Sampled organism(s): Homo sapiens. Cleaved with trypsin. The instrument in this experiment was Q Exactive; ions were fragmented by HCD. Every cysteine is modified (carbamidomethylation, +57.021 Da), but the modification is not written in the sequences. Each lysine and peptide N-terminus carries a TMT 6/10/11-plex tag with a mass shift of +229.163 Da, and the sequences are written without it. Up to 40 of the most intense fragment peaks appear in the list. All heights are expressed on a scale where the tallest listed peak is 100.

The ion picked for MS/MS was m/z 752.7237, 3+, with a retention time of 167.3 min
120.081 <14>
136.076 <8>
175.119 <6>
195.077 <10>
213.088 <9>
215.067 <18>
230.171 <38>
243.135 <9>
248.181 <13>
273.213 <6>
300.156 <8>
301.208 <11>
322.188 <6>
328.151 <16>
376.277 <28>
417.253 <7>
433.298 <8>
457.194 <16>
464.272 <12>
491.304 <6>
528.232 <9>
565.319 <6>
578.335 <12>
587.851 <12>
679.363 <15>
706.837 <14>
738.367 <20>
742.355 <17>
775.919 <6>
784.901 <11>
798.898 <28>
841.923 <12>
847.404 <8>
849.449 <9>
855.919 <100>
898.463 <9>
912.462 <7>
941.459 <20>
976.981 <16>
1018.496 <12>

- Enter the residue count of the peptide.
  A total of 18 residues.

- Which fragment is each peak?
  b1 +A = 301.208, b2 +Y = 464.272, b3 +T = 565.319, b4 +N = 679.363, b6 +FD = 941.459, b10^2 = 706.837, b11^2 +A = 742.355, b12^2 +L = 798.898, b13^2 +N = 855.919, b14^2 +I = 912.462, b15^2 +E = 976.981, b13-NH3^2 = 847.404, b16-H2O^2 = 1018.496, a1 = 273.213, int IE = 243.135, int DAL = 300.156, imm(F) = 120.081, imm(Y) = 136.076, cleaved tag = 230.171

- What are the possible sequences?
  AYTNFDAERDALNIETAI (90%)